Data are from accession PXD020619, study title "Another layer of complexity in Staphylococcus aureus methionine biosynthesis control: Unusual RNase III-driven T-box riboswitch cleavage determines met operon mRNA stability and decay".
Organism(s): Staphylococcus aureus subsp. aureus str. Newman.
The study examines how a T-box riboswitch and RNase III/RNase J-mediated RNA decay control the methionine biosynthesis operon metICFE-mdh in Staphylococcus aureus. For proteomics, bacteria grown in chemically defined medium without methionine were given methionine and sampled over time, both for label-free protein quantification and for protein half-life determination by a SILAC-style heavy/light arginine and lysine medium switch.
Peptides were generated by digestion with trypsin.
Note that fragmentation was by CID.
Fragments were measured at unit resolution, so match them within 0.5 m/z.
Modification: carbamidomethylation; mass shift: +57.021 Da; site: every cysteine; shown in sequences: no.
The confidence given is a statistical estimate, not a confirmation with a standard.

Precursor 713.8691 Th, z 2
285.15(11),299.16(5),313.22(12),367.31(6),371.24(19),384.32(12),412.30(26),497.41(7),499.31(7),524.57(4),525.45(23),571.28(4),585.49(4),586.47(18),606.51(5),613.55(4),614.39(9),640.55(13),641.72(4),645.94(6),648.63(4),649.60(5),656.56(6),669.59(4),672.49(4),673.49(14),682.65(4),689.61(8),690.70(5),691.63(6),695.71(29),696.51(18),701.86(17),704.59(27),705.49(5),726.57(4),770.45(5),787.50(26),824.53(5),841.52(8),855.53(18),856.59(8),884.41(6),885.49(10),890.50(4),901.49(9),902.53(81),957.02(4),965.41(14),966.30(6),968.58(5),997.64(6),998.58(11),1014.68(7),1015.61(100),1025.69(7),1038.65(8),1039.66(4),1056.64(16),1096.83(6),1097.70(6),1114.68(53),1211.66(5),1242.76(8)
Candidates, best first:
1. AGAIVIDNSSQWR(+10) [99%]
Modifications: a heavy SILAC label on R13
Observed mass: 1425.724 Da
Peak assignments: 371.24 (y2) | 499.31 (y3) | 586.47 (y4) | 673.49 (y5) | 787.50 (y6) | 902.53 (y7) | 1015.61 (y8) | 1114.68 (y9) | 614.39 (y10(2+)) | 313.22 (b4) | 412.30 (b5) | 525.45 (b6) | 640.55 (b7) | 841.52 (b9) | 1056.64 (b11) | 1242.76 (b12) | 770.45 (y6-17) | 884.41 (y7-18) | 885.49 (y7-17) | 997.64 (y8-18) | 998.58 (y8-17) | 824.53 (b9-17) | 1038.65 (b11-18) | 384.32 (a5) | 726.57 (a8) | 641.72 (b7 iso1)